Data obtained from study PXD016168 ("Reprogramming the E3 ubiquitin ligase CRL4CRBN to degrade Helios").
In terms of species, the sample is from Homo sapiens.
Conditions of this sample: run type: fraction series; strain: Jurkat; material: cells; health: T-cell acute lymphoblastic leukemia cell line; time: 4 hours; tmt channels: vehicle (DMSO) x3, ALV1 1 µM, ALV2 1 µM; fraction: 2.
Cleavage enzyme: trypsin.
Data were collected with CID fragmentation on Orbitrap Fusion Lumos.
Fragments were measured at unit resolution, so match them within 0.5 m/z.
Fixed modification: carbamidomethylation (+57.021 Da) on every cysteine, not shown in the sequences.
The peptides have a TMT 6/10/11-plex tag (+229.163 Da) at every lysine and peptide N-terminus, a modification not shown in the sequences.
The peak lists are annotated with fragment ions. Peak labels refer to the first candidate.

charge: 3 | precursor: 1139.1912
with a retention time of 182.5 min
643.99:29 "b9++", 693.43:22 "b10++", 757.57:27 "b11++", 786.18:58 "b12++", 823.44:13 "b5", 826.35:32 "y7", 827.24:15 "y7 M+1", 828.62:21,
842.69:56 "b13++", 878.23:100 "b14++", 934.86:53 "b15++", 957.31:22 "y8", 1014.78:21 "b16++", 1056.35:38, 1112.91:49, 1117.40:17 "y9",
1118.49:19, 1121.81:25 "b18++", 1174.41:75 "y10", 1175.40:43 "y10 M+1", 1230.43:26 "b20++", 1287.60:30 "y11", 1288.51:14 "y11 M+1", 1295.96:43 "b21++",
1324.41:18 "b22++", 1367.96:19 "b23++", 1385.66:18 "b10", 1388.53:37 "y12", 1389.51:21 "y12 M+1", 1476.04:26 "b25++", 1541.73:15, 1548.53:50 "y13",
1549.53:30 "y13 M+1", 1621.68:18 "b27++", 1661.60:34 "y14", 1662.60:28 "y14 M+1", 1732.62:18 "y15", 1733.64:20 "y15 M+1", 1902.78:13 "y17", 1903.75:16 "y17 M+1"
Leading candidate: NDLNHSTQFVQGLALCTLGCMGSSEMCR
How sure: secure
Runners-up: none
Modified residues: only the fixed ones; Calculated mass: 3414.5450 Da; Error: +2.0 ppm; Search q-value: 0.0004; Protein match: AP-1 complex subunit gamma-1 (AP1G1, O43747); Protein's organism: Homo sapiens